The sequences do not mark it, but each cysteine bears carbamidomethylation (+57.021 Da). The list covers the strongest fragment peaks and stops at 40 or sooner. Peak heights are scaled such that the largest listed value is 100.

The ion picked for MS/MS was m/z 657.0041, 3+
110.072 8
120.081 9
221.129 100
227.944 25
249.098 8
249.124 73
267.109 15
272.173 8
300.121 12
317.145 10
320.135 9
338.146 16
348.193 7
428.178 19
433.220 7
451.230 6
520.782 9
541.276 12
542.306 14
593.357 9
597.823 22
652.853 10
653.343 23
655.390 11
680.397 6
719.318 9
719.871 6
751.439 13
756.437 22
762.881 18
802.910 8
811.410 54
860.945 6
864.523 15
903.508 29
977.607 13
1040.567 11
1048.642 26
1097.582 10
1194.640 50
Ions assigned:
221.129	a2
249.124	b2
811.410	y15^2
1194.640	y11
903.508	y8
653.343	y12-17^2
597.823	y11^2
756.437	y7
428.178	int. PSDQ
762.881	y14^2
542.306	y5
300.121	int. PSD
541.276	y15^3
1040.567	y9
655.390	y6
652.853	y12-18^2
1097.582	y10
120.081	F immonium
520.782	y9^2
272.173	y2
110.072	H immonium
348.193	b3
860.945	y16^2
Assignment: TFVPSDQPGHFTLGNVPR - firm, 99%
PTMs: none; Molecular formula: C89H133N25O26; Share of listed intensity explained: 73%; Stretches of unproven order: T1-F2, S5-Q7, G14-V16, P17-R18
Looks chimeric with: EHALLAYTLGVK, charge 2, m/z 657.88; its peaks: b2 267.109, b3 338.146, b4 451.230, y6 680.397, y7 751.439, y8 864.523, y9 977.607, y10 1048.642

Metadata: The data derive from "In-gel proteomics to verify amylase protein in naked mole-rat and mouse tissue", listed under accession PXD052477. Species in the dataset: Mus musculus and Heterocephalus glaber. The sample: extract: in-gel tryptic digest. Peptides were generated by digestion with trypsin. Mass spectrometer Orbitrap Exploris 480, fragmentation HCD.